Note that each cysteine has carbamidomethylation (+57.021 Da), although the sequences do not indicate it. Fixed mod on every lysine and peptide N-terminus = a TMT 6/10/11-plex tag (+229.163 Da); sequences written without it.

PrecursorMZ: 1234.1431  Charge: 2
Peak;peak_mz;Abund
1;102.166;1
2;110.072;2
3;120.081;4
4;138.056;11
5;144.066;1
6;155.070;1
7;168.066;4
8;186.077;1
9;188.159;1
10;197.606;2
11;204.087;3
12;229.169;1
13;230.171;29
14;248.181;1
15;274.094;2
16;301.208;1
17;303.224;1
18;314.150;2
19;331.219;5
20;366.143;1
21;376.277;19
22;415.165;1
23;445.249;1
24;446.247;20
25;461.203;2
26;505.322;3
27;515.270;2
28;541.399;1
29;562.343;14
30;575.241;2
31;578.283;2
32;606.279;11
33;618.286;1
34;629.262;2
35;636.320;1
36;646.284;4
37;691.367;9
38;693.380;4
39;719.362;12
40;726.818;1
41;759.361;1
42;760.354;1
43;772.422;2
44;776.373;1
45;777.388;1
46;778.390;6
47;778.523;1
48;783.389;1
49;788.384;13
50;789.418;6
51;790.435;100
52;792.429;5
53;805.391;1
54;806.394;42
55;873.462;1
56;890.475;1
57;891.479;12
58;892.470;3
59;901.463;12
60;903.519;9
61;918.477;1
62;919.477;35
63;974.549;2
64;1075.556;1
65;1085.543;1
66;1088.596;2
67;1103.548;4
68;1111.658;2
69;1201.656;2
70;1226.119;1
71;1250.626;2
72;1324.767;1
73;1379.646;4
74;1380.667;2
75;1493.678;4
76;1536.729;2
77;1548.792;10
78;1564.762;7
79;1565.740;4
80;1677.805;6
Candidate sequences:
- TDCLSLPSFENAIPMGEK (0.99)
Elemental formula: C102[13C]8H177N23[15N]2O34S2
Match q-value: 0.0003
Protein match: Complement factor H (CFH, P08603)
Species: Homo sapiens
Neutral mass: 2466.272 Da
Fragment annotation: imm F at 120.081 | whole tag at 230.171 | a(1) at 303.224 | b(1) at 331.219 | y(1) at 376.277 | internal PMGE at 415.165 | internal LPSF at 445.249 | b(2) at 446.247 | internal PSFE at 461.203 | y(2) at 505.322 | y(3) at 562.343 | a(3) at 578.283 | b(3) at 606.279 | internal PSFENA at 646.284 | a(4) at 691.367 | y(4) at 693.380 | b(4) at 719.362 | y(5)-H2O at 772.422 | b(5)-H2O at 788.384 | y(5) at 790.435 | b(5) at 806.394 | a(6) at 891.479 | b(6)-H2O at 901.463 | y(6) at 903.519 | b(6) at 919.477 | y(7) at 974.549 | b(8)-H2O at 1085.543 | y(8) at 1088.596 | b(8) at 1103.548 | b(9) at 1250.626 | y(12) at 1548.792 | b(12) at 1564.762

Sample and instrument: The sample was prepared from Homo sapiens. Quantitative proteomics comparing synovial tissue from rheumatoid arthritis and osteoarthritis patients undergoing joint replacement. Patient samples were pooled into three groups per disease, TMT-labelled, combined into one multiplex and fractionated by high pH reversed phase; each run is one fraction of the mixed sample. The sample: run type: fraction series; material: synovial tissue; mixed groups: rheumatoid arthritis pools and osteoarthritis pools; extract: high pH reversed-phase peptide fraction. The digestion used trypsin. MS2 spectra: HCD, acquired on Q Exactive.